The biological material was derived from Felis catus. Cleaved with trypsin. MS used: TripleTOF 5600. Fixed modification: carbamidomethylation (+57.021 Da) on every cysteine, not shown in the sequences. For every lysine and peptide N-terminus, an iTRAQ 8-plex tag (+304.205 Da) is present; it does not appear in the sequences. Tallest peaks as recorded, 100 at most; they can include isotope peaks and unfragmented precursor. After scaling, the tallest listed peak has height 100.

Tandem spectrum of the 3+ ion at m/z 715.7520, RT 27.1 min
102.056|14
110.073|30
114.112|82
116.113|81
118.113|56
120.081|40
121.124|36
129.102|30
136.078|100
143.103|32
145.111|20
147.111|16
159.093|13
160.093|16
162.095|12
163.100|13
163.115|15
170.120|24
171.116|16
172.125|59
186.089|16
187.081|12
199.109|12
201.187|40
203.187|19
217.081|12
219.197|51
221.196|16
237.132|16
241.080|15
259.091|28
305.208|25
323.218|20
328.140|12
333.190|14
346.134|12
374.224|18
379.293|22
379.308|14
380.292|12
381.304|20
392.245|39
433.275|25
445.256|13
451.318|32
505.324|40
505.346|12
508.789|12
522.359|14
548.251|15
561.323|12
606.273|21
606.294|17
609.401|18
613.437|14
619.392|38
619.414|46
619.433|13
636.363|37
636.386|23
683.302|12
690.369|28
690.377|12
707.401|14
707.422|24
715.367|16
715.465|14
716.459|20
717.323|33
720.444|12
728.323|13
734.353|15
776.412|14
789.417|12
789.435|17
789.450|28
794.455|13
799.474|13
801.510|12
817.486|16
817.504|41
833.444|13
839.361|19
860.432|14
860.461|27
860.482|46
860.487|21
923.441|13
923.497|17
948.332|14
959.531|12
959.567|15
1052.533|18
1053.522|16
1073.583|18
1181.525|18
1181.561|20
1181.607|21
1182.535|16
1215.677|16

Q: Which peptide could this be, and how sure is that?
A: QQEVAVGGAALPTPAK
Confidence in the match: 0.99

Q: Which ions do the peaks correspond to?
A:
102.06 imm(E)
114.11 reporter ion
116.11 reporter ion
118.11 reporter ion
433.28 b1
451.32 y1
505.32 y2-NH3
522.36 y2
561.32 b2
619.41 y3
690.37 b3
720.44 y4
789.44 b4
817.50 y5
860.48 b5
959.53 b6
1073.58 b8
1215.68 b10

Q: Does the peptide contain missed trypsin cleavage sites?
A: Zero missed sites.

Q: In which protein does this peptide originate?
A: Acyl-CoA binding domain containing 3 (ACBD3, A0ABI7WT68), residues 307 to 322.

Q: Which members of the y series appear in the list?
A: y1, y2, y3, y4 and y5.

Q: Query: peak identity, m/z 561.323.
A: The identity of the m/z 561.323 peak is b2: the first 2 residues (QQ), charge 1+.